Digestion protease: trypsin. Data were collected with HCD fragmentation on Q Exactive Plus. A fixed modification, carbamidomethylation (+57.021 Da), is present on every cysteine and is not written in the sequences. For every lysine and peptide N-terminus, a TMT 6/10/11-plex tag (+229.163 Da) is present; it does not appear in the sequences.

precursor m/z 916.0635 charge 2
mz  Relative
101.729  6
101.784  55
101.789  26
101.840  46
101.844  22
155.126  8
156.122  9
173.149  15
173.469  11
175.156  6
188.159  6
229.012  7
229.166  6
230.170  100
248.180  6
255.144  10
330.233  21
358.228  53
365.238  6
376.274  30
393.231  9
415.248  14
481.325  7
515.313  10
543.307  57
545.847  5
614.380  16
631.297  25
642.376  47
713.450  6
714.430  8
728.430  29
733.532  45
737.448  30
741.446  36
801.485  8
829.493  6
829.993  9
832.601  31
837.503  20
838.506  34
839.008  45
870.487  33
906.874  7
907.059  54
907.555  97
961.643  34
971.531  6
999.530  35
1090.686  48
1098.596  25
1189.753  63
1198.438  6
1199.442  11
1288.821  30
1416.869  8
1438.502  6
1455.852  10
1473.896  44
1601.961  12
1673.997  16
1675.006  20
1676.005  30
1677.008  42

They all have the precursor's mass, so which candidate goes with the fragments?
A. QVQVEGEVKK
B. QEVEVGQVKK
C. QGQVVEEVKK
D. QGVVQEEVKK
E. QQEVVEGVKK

C fits best. Per candidate, the matched b and y ions number 12 for A, 10 for B, 21 for C, 17 for D and 10 for E.

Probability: 99%
Marked peaks: 230.170: tag ion, 330.233: a1, 358.228: b1, 376.274: y1, 415.248: b2, 515.313: a3, 543.307: b3, 545.847: y5(2+), 614.380: a4, 642.376: b4, 713.450: a5, 728.430: b9(2+), 733.532: y2, 737.448: y9(2+), 741.446: b5, 832.601: y3, 870.487: b6, 907.059: parent-H2O(2+), 907.555: parent-NH3(2+), 961.643: y4, 971.531: a7, 999.530: b7, 1090.686: y5, 1098.596: b8, 1189.753: y6, 1288.821: y7, 1416.869: y8, 1455.852: b9, 1473.896: y9